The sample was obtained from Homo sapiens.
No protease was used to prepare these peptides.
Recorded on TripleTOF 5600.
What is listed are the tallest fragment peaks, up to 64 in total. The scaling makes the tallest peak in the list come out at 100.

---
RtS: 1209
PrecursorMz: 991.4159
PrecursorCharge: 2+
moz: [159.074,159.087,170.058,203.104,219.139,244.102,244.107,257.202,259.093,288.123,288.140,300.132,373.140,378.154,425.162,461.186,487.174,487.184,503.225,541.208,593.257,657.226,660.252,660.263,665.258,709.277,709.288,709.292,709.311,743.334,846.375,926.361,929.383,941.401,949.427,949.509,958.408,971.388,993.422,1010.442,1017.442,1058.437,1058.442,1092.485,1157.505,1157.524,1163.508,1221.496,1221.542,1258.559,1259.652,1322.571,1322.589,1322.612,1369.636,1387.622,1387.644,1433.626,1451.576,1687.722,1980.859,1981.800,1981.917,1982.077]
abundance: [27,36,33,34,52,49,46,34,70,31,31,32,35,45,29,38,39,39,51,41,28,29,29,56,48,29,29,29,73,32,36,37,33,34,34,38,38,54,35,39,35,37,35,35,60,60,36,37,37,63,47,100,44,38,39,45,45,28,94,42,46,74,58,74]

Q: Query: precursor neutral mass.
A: Computed: 1980.817 Da. Method: (m/z − 1.00728) × 2.

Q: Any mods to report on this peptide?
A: Yes. Modification(s): oxidation on M10.

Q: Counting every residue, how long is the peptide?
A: Length: 17 residues.

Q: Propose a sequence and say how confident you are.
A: TGEGWETVEM[Oxidation]HPAYTEE (0.99)

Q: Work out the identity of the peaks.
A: y11 1322.571 | y12 1451.576 | y6 709.311 | y2-H2O 259.093 | y11-CH4SO 1258.559 | y10-CH4SO 1157.524 | b6 660.263 | b9-H2O 971.388 | y12-CH4SO 1387.622 | y3 378.154 | b15-H2O 1687.722 | y4 541.208 | y10 1221.496 | y7 846.375 | y8 993.422 | y9-CH4SO 1058.442 | b7-H2O 743.334 | b3 288.123 | y12-H2O 1433.626 | b2 159.074

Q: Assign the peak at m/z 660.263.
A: The peak at m/z 660.263 is the ion b6, which here means the first 6 residues (TGEGWE), charge 1+.

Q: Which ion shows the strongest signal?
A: Assignment for m/z 1322.571: y11, i.e. the last 11 residues (TVEMHPAYTEE), charge 1+.